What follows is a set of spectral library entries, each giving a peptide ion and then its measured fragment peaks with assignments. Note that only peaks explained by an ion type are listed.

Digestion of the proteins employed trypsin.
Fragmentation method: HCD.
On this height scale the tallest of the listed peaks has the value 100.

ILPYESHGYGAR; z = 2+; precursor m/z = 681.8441
110.072 51 imm(H)
136.076 38 imm(Y)
158.093 6 y1-NH3
175.120 37 y1
199.181 49 a2
227.177 15 b2
233.129 46 internal-PY-CO
261.125 26 internal-PY
282.121 8 internal-SHG
374.180 6 y7^2
390.166 16 internal-PYE
429.699 6 y8-H2O^2
438.704 7 y8^2
466.243 8 y4
477.198 6 internal-PYES
520.236 24 y9^2
523.265 30 y5
559.757 7 y10-H2O^2
568.762 100 y10^2
625.305 10 y11^2
660.322 26 y6
747.357 46 y7
858.386 7 y8-H2O
876.399 55 y8
1039.467 37 y9
1136.516 82 y10
Confidence: 99%